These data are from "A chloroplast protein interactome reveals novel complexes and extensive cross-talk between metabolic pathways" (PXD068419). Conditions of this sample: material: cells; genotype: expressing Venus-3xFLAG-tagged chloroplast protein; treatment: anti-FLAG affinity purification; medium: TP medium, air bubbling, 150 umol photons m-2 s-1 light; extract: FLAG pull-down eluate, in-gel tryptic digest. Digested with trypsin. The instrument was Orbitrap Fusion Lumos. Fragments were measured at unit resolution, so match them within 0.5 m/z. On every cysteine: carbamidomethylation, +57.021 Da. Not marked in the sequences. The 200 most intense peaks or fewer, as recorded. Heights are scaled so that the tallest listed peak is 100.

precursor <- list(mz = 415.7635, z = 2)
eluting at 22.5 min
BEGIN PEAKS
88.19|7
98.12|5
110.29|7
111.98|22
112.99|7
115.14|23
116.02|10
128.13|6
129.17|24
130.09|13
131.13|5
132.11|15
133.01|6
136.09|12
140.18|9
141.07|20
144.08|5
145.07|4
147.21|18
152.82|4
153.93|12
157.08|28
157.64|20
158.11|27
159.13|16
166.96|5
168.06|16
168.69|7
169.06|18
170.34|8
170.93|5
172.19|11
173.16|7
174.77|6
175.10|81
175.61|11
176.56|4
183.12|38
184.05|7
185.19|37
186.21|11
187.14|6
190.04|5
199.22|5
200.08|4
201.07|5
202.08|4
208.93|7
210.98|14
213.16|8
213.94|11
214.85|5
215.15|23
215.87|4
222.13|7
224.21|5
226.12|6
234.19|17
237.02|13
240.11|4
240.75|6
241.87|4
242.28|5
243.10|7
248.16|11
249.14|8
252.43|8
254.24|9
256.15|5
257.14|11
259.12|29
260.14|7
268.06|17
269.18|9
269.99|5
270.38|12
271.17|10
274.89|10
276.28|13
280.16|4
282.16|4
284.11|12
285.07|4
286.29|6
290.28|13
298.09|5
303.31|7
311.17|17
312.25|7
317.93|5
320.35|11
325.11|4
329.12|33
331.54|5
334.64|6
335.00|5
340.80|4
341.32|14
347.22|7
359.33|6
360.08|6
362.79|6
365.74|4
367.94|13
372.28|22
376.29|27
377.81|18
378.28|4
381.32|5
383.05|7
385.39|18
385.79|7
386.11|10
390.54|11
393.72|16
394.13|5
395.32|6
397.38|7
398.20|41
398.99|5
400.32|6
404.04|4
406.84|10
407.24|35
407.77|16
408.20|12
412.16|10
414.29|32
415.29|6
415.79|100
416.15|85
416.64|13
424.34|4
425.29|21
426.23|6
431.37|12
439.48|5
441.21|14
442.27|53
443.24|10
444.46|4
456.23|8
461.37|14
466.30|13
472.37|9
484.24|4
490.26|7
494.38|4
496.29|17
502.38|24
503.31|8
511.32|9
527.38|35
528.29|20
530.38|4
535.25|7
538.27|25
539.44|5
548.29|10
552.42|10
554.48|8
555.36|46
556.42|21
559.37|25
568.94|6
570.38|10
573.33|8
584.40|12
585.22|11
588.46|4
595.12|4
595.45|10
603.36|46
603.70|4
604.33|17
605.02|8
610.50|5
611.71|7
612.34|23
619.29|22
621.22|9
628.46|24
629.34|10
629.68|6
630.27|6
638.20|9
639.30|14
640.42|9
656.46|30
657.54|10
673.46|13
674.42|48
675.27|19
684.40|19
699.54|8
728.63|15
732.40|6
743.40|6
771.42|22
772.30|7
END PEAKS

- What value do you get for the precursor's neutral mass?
  Taking the proton mass 1.00728 off the m/z and then multiplying by 2 gives 829.512 Da.

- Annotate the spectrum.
  y1 +R 175.10
y4 +IIT 502.38
y5 +T 603.36
y6 +A 674.42
b3 +RAT 329.12
b4 +I 442.27
b5 +I 555.36
b6 +T 656.46
y1-H2O 157.08
b3-H2O 311.17
b4-H2O 424.34
b4-NH3 425.29
p-H2O 2+ 406.84
b4-NH3 isotope 426.23
b4 isotope 443.24
y4 isotope 503.31
b5 isotope 556.42
b6 isotope 657.54
y6 isotope 675.27

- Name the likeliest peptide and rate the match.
  RATIITR (very high)

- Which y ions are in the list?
  y1, y4, y5 and y6.

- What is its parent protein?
  G8 domain-containing protein (CHLRE_06g279700v5, A0A2K3DPJ3), residues 702 to 708.

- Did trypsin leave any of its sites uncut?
  1 skipped, after R1.

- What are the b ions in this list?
  b3, b4, b5 and b6.